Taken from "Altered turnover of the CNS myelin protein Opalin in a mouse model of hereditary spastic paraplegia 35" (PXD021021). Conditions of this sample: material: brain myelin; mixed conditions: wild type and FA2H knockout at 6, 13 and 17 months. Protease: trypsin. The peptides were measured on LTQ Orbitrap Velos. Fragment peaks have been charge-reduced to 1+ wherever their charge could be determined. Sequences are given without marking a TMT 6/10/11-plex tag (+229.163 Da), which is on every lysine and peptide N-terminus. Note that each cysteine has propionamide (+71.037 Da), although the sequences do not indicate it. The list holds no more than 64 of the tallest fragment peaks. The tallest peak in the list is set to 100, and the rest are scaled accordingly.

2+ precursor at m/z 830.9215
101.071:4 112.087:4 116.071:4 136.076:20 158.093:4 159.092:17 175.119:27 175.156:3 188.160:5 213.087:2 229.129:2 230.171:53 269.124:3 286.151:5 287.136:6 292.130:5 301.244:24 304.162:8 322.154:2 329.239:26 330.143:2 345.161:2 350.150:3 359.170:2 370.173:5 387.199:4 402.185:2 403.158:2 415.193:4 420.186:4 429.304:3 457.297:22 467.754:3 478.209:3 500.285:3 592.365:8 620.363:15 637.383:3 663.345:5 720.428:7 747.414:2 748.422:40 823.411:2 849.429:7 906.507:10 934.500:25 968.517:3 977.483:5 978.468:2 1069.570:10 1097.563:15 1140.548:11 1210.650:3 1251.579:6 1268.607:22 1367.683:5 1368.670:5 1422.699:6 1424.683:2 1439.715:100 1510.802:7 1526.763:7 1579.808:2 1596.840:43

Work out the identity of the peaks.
{"175.12": "y1 +R", "304.16": "y2 +E", "329.24": "b1 +V", "457.30": "b2 +Q", "620.36": "b3 +Y", "748.42": "b4 +Q", "934.50": "b5 +W", "1097.56": "b6 +Y", "1210.65": "b7 +L", "158.09": "y1-17", "286.15": "y2-18", "287.14": "y2-17", "387.20": "y3-64", "500.29": "y4-64", "663.35": "y5-64", "849.43": "y6-64", "977.48": "y7-64", "1140.55": "y8-64", "1268.61": "y9-64", "301.24": "a1", "429.30": "a2", "592.37": "a3", "720.43": "a4", "906.51": "a5", "1069.57": "a6", "292.13": "internal-QY", "322.15": "internal-WY-28", "350.15": "internal-WY", "420.19": "internal-QYQ", "478.21": "internal-YQW", "101.07": "imm Q", "112.09": "imm R-17", "136.08": "imm Y", "159.09": "imm W", "230.17": "intact tag"}

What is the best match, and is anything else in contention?
VQYQWYLM[+15.9949]ER
Certainty: 0.99